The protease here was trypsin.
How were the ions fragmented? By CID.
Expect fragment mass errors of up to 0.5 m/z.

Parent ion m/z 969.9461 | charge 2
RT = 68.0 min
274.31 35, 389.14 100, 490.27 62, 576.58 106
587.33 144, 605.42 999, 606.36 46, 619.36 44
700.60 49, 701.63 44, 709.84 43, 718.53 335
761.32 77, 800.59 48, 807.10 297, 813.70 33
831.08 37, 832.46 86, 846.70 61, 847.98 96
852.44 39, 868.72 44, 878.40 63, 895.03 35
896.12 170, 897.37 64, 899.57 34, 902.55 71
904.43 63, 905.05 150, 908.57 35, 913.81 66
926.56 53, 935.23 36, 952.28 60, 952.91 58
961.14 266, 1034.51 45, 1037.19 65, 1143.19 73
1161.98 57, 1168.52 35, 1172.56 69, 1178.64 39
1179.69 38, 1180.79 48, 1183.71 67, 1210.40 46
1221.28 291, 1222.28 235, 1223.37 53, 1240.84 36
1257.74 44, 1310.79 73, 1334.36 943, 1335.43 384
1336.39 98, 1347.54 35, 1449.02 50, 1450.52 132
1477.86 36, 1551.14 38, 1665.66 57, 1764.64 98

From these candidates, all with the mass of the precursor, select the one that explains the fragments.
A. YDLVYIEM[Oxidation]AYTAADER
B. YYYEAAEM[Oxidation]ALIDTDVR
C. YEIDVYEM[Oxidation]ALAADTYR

B, namely YYYEAAEM[Oxidation]ALIDTDVR. Tally of matched b and y ions: 6 for A, 17 for B and 2 for C.

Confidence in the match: high, 99%
Marked peaks:
| m/z | ion |
|---|---|
| 605.42 | y5 |
| 1334.36 | b11 |
| 1335.43 | b11 M+1 |
| 718.53 | y6 |
| 807.10 | y14^2 |
| 1221.28 | b10 |
| 961.14 | prec-18^2 |
| 1222.28 | b10 M+1 |
| 587.33 | y5-18 |
| 389.14 | y3 |
| 1764.64 | b15 |
| 761.32 | b6 |
| 902.55 | y8 |
| 1037.19 | b8 |
| 1665.66 | b14 |
| 606.36 | y5 M+1 |
| 619.36 | b4 |
| 1178.64 | y10 |
| 274.31 | y2 |